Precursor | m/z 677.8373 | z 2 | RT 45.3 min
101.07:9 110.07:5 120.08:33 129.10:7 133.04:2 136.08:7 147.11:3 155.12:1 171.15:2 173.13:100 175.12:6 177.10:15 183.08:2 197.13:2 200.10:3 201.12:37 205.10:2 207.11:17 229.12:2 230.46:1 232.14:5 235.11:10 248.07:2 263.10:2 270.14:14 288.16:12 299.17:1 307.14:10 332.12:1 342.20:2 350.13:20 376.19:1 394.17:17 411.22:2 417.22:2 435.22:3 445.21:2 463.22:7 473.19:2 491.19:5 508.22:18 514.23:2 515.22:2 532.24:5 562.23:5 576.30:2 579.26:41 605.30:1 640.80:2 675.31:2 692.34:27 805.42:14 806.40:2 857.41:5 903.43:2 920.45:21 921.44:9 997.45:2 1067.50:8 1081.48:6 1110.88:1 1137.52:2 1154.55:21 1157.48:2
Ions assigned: 147.11 [y1] | 307.14 [y2] | 394.17 [y3] | 508.22 [y4] | 579.26 [y5] | 692.34 [y6] | 805.42 [y7] | 920.45 [y8] | 1154.55 [y10] | 201.12 [b2] | 288.16 [b3] | 435.22 [b4] | 129.10 [y1-H2O] | 491.19 [y4-NH3] | 562.23 [y5-NH3] | 675.31 [y6-NH3] | 903.43 [y8-NH3] | 1137.52 [y10-NH3] | 270.14 [b3-H2O] | 417.22 [b4-H2O] | 532.24 [b5-H2O] | 173.13 [a2] | 207.11 [internal SF-CO] | 229.12 [internal DL] | 235.11 [internal SF] | 248.07 [internal SC[Carbamidomethyl]] | 263.10 [internal FD] | 299.17 [internal IAN] | 332.12 [internal SFD-H2O] | 342.20 [internal DLI] | 350.13 [internal SFD] | 463.22 [internal LSFD] | 120.08 [Imm-F] | 133.04 [Imm-C(cam)]
Putative peptide: SLSFDLIANSC[Carbamidomethyl]K
Confidence: near certain, 99%
PTMs: carbamidomethylation on C11
Error: +0.1 ppm
Share of listed intensity explained: 81%
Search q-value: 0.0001
From protein: PCI domain-containing protein (TGGT1_207770, A0A125YVW7)
Location: 423-434
Measured neutral mass: 1353.660 Da
Order not shown by the fragments: S1-L2

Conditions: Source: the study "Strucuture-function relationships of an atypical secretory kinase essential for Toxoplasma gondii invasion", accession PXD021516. The sample was obtained from Toxoplasma gondii GT1. Cleaved with trypsin. Run on Q Exactive Plus.